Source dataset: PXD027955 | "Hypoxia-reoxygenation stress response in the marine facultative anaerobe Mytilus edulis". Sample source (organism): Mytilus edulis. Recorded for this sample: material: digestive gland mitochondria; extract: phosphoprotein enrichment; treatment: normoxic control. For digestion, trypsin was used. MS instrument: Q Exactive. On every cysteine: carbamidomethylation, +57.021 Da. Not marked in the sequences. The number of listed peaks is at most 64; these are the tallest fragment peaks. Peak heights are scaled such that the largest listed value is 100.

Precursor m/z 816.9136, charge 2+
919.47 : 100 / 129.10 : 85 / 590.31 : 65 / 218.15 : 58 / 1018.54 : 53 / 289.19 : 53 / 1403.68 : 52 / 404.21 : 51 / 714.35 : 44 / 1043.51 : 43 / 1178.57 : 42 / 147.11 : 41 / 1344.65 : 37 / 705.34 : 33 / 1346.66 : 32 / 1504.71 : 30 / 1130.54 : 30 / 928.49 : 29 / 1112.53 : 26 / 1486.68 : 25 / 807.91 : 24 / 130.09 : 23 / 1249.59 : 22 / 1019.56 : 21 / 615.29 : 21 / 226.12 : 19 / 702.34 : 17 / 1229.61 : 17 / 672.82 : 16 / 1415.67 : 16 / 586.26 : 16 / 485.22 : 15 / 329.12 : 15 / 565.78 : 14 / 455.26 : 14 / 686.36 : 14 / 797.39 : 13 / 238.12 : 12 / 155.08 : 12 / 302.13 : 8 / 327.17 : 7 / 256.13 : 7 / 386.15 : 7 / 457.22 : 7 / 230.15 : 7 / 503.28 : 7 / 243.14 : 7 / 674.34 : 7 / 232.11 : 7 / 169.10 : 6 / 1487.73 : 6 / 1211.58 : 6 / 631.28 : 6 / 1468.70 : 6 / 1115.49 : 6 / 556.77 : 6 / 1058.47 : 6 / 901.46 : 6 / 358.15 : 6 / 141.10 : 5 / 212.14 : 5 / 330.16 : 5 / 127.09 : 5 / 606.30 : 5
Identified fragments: 147.11 y1 | 218.15 y2 | 289.19 y3 | 404.21 y4 | 503.28 y5 | 590.31 y6 | 705.34 y7 | 919.47 y9 | 1018.54 y10 | 1178.57 y11 | 1249.59 y12 | 1346.66 y13 | 1403.68 y14 | 702.34 y14^2+ | 1504.71 y15 | 230.15 b2 | 455.26 b5 | 615.29 b6 | 714.35 b7 | 928.49 b9 | 1043.51 b10 | 1130.54 b11 | 565.78 b11^2+ | 1229.61 b12 | 1344.65 b13 | 672.82 b13^2+ | 1415.67 b14 | 129.10 y1-H2O | 130.09 y1-NH3 | 901.46 y9-H2O | 212.14 b2-H2O | 797.39 b8-H2O | 1112.53 b11-H2O | 556.77 b11-H2O^2+ | 606.30 b12-H2O^2+ | 1468.70 b15-H2O | 686.36 a7 | 807.91 precursor-H2O^2+ | 127.09 internal-GP-CO | 141.10 internal-PA-CO | 155.08 internal-GP | 169.10 internal-PA | 226.12 internal-GPA | 238.12 internal-TGP-H2O | 256.13 internal-TGP | 302.13 internal-DSV | 327.17 internal-TGPA | 329.12 internal-PAC | 330.16 internal-TLD | 386.15 internal-GPAC
Suggested sequence: KTGPACVTLDSVDAAK [99%]
Mods: only the fixed ones
Elemental formula: C68H117N19O25S
Calculated monoisotopic mass: 1631.8189 Da
Precursor error: -3.8 ppm
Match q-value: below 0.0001
Observed mass: 1631.813 Da